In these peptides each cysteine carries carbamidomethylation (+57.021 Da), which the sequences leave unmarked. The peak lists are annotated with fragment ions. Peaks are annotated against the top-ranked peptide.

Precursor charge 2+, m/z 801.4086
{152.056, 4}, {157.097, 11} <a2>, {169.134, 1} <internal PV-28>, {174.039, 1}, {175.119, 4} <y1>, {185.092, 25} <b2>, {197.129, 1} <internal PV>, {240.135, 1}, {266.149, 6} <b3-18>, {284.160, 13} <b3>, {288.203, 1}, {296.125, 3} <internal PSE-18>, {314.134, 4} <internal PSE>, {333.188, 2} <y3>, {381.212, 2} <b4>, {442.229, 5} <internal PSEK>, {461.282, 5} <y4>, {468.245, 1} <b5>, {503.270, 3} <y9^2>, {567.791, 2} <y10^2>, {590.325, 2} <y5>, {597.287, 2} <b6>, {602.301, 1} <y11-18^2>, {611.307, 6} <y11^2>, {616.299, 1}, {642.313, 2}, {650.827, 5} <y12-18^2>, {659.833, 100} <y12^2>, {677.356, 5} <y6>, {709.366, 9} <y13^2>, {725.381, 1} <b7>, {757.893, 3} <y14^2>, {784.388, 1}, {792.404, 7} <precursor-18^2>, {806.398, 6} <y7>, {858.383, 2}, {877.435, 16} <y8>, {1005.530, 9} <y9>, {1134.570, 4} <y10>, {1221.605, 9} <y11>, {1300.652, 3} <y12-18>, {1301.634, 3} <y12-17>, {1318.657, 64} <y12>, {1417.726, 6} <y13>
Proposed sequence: SPVPSEKAESEKSAR
Estimated confidence: high, 99%
Formula: C66H112N20O26; Error: -1.9 ppm; Intensity explained: 96%; From protein: Neurofilament protein (NF220, Q25388); Stretches of unproven order: S13-A14

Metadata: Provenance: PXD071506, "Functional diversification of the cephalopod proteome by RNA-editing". Species listed for the study: Homo sapiens and Doryteuthis pealeii. The proteins had been digested by trypsin. The instrument was Orbitrap Exploris 480, and the fragmentation method was HCD.